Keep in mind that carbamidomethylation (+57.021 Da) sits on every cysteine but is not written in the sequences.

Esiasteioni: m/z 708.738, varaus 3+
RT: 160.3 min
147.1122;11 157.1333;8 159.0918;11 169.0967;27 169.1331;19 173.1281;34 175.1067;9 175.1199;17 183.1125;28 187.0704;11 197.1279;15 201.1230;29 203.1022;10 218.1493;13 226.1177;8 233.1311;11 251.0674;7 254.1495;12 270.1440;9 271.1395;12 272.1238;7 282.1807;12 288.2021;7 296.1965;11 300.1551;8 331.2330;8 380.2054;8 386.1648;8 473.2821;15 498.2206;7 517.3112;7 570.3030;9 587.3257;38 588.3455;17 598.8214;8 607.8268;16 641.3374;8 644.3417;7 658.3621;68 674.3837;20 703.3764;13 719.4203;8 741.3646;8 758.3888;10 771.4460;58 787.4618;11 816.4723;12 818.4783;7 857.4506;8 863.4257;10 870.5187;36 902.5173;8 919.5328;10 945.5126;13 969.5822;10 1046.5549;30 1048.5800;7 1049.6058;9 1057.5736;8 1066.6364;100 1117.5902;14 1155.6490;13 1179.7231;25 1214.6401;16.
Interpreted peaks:
175.1199  y1 +R
288.2021  y2 +I
473.2821  y4 +GQ
587.3257  y5 +N
658.3621  y6 +A
771.4460  y7 +L
870.5187  y8 +V
969.5822  y9 +V
1066.6364  y10 +P
1179.7231  y11 +L
201.1230  b2 +VT
1057.5736  b10
570.3030  y5-NH3
641.3374  y6-NH3
1049.6058  y10-NH3
183.1125  b2-H2O
282.1807  b3-H2O
173.1281  a2
169.1331  internal PV-CO
197.1279  internal PV
271.1395  internal VNG
272.1238  internal GVD
296.1965  internal PVV
386.1648  internal NGVD
Suggested sequence: VTVNGVDMKLPVVLANGQIR picked at isotope +1 [probable, 90%]
PTMs: none
Chemical formula: C93H163N27O27S
Matched intensity: 57%
Species: Homo sapiens
Precursor neutral mass: 2123.192 Da (M+1 peak)
Residues whose order the peaks leave open: V1-T2, V3-K9, G17-Q18

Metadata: Derived from Homo sapiens. Recorded for this sample: material: colon mucosa biopsy; clinical group: rheumatoid arthritis, gastrointestinal healthy; method: label-free LC-MS/MS, Q Exactive Plus, positive DDA. Proteins were digested with trypsin. Dissociation method: HCD.